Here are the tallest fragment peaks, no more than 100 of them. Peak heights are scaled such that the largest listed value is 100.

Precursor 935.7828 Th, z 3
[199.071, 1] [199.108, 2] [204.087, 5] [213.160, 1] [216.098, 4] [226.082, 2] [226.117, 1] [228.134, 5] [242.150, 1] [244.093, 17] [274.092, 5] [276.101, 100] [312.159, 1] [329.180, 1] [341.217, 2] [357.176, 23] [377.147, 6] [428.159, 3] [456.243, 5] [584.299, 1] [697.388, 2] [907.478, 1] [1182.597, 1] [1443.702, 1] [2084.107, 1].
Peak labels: y2 +PC[+57.0215] = 276.101, y3 +T = 377.147, b2 +NE = 244.093, b3 +L = 357.176, b4 +V = 456.243, b5 +Q = 584.299, b6 +L = 697.388, b2-H2O = 226.082, a2 = 216.098, a3 = 329.180, internal-TP = 199.108, internal-LV = 213.160, internal-VQ = 228.134, internal-QL = 242.150, internal-LVQ = 341.217
Shortlist:
- NELVQLYQVGEVRPFYYGLC[+57.0215]TPC[+57.0215] (prob. 90%)
Calculated monoisotopic mass: 2804.3302 Da
Cleavages seen: 7 of 22
Source protein: Beta-1,4-glucuronyltransferase 1 (B4GAT1, O43505)
Protein positions: 273-295
Species: Homo sapiens
Observed mass: 2804.327 Da

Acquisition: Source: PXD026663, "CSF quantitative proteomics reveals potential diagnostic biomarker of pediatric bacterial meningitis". Derived from Homo sapiens. Conditions of this sample: material: cerebrospinal fluid. The digesting enzyme was trypsin. Mass spectrometer used: Q Exactive. Peaks come from MaxQuant's processed lists, in which most multiply charged fragments are given as 1+.